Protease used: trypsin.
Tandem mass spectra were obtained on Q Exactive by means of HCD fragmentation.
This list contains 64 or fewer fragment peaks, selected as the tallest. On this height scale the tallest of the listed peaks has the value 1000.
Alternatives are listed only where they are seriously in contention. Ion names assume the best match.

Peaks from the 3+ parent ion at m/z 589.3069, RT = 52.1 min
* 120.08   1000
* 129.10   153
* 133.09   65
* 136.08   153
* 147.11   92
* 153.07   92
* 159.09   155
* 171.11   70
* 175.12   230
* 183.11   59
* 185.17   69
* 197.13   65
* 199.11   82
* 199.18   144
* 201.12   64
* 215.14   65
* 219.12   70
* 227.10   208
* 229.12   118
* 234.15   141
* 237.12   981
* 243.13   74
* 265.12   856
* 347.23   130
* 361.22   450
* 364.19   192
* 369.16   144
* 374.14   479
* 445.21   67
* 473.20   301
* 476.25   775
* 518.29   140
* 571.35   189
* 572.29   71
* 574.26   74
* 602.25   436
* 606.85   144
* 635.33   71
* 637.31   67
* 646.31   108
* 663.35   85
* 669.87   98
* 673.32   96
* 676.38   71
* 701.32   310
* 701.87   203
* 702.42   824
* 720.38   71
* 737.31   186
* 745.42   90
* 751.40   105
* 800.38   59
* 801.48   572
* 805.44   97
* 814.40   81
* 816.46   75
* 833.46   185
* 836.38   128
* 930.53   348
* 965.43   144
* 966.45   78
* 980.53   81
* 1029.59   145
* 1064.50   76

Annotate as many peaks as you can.
y1+ (175.12) | y3+ (361.22) | y4+ (476.25) | y6+ (702.42) | y7+ (801.48) | y8+ (930.53) | y9+ (1029.59) | y12++ (701.87) | y13++ (751.40) | b2+ (265.12) | b3+ (364.19) | b6+ (737.31) | b7+ (836.38) | b8+ (965.43) | b9+ (1064.50) | y12-CH4SO++ (669.87) | b6-CH4SO+ (673.32) | a2+ (237.12) | int(VP) (197.13) | int(PE-CO) (199.11) | int(VE-CO) (201.12) | int(PE) (227.10) | int(VE) (229.12) | int(PEM(+15.99)) (374.14) | int(VPEM(+15.99)) (473.20) | int(PEM(+15.99)VE) (602.25) | int(PEM(+15.99)VEV) (701.32) | immonium Y (136.08)

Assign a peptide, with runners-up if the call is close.
TYVPEM(+15.99)VEVLIDSVR
Conf.: 99%

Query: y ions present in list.
y1, y3, y4, y6, y7, y8, y9, y12 and y13.